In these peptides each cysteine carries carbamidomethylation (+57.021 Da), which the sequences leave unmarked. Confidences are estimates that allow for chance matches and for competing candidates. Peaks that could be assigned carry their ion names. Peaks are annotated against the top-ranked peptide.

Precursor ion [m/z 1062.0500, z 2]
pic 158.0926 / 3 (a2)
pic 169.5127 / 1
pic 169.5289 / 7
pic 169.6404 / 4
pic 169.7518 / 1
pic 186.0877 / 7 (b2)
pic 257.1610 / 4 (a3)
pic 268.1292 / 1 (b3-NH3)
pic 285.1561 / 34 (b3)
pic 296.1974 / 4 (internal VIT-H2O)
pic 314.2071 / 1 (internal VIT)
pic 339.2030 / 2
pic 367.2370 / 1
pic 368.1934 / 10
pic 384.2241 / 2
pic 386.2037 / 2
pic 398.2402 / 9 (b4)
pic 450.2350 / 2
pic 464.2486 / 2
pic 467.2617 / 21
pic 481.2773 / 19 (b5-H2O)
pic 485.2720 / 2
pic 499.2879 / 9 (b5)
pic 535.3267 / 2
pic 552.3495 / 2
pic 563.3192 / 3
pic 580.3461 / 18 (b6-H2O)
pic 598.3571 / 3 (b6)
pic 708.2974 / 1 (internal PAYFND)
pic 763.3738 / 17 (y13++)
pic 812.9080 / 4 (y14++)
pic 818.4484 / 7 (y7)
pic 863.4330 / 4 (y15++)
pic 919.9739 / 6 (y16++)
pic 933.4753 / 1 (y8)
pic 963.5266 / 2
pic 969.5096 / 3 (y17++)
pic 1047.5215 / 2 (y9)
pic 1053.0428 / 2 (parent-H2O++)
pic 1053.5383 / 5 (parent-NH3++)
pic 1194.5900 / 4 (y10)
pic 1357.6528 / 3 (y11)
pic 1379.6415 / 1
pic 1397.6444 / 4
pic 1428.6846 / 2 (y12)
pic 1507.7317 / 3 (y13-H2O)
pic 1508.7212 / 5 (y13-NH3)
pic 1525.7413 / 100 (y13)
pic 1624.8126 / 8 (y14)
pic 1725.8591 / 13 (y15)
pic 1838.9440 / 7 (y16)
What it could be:
- NAVITVPAYFNDSQRQATK | 0.99
Modifications: none
Elemental formula: C93H147N27O30
Monoisotopic mass: 2122.0807 Da
Mass error: +2.2 ppm
Share of listed intensity explained: 82%
Bonds covered: 11 of 18
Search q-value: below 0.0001
Neutral mass: 2122.085 Da
Order not fixed by the main ion series: N1-A2, S13-K19

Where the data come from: Sample organism: Mus musculus. Sample conditions: material: primary hepatocytes; genotype: liver-specific Cluh knockout. The peptides result from digestion with trypsin. The instrument in this experiment was Q Exactive; ions were fragmented by HCD.